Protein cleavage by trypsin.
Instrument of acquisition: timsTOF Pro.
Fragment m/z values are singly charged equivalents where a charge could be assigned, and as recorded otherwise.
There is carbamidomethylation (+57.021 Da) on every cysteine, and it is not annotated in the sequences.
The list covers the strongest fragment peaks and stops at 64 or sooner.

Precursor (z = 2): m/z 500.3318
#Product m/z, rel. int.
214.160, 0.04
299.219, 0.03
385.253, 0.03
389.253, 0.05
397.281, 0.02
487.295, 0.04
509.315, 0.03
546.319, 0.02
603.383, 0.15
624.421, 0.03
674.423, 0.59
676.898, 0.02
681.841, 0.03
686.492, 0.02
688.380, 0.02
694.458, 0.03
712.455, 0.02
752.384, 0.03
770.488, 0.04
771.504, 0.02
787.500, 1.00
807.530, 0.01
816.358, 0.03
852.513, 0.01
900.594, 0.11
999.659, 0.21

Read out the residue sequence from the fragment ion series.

Precursor m/z 500.3318 at 2+ works out to 998.649 Da neutral mass.

y-ion ladder, read starting at the C-terminus, from H2O plus a proton (19.018):
y 389.253: +370.235 = residues not identified by this step
y 603.383: +214.130 = maybe L/I + T; order not shown
y 674.423: +71.040 = A
y 787.500: +113.077 = L/I
y 900.594: +113.094 = L/I
Intact peptide (MH+) less the final y ion: 99.06 = V

Series: b; read from: N-terminus; start: a proton (1.007):
b 397.281: +396.274 = residues not identified by this step
b 712.455: +315.174 = residues not identified by this step
From the last b ion to the whole peptide (MH+, less water): 269.19 = maybe L/I + R; order not shown

Between the cleavages of b 712.455 and y 389.253, by the precursor mass: 101.04 = T

Putting the steps together: VLLA[214.130]T[269.19]. This is not a full sequence. L is written for L/I.

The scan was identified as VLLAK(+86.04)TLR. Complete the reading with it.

K(+86.04) weighs 214.132, for the gap of 214.130.
LR weighs 269.185, for the gap of 269.19.
The peptide's calculated mass is 998.649 Da.

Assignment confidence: 0.90
Peak assignments:
y6-H2O^2: 385.253
y3: 389.253
b4: 397.281
y4: 603.383
y5: 674.423
b6-H2O: 694.458
b6: 712.455
y6-NH3: 770.488
y6: 787.500
b7-H2O: 807.530
y7: 900.594
prec: 999.659